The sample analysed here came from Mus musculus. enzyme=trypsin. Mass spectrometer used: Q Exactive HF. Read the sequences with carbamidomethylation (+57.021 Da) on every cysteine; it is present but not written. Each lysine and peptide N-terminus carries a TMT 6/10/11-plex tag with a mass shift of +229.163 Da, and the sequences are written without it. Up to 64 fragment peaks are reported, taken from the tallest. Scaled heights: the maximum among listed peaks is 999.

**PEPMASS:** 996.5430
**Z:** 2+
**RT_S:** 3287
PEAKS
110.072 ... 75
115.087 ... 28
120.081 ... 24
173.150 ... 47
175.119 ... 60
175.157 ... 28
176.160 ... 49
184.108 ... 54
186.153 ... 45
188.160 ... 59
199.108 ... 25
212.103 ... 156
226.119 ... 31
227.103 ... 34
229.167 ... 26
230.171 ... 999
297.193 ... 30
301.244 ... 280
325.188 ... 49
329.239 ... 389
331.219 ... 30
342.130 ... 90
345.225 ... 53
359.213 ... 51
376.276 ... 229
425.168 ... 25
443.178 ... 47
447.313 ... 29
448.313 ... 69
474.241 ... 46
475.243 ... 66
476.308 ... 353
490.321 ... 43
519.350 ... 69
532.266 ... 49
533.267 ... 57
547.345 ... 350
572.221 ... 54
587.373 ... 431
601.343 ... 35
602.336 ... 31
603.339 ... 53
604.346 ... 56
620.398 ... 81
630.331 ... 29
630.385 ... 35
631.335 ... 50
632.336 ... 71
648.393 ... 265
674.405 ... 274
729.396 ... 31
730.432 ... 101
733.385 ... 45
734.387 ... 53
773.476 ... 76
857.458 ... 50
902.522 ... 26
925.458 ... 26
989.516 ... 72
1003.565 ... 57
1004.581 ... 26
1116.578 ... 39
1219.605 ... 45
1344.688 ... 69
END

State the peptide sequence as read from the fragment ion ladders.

A precursor at m/z 996.5430 with charge 2+ means a neutral mass of 1991.071 Da.

y fragments, read from the C-terminus, starting with one water and one proton (19.018):
y1 376.276: +357.258 = K(+229.16)
y2 490.321: +114.045 = N
y3 587.373: +97.052 = P
y4 674.405: +87.032 = S
y5 773.476: +99.071 = V
y6 902.522: +129.046 = E
y7 1003.565: +101.043 = T
y? 1344.688: +341.123 = a gap of unknown composition
From the last y ion to the intact peptide (MH+): 647.39 = a gap of unknown composition

Reading from the N-terminal end, the b series starts at a proton (1.007):
b1 329.239: +328.232 = V with the terminal +229.16
b2 476.308: +147.069 = F
b3 547.345: +71.037 = A
b4 648.393: +101.048 = T
b? 989.516: +341.123 = a gap of unknown composition
b? 1219.605: +230.089 = possibly E + T, or M + V (order not shown)

Together the steps give VFAT{341.123}TEVSPNK, with each open stretch written as its mass.

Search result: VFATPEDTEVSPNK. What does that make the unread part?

Gap 341.123 -> PED (341.122)
The whole peptide comes to 1991.062 Da, against 1991.071 measured.

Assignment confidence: 0.99
Peak labels:
- 376.276: y1
- 490.321: y2
- 587.373: y3
- 674.405: y4
- 773.476: y5
- 902.522: y6
- 1003.565: y7
- 1344.688: y10
- 329.239: b1
- 476.308: b2
- 547.345: b3
- 648.393: b4
- 989.516: b7
- 1219.605: b9
- 630.385: b4-H2O
- 301.244: a1
- 448.313: a2
- 519.350: a3
- 620.398: a4
- 184.108: internal-PN-CO
- 199.108: internal-TP
- 212.103: internal-PN
- 227.103: internal-PE
- 342.130: internal-PED
- 443.178: internal-TPED
- 572.221: internal-PEDTE
- 120.081: immonium F
- 230.171: cleaved tag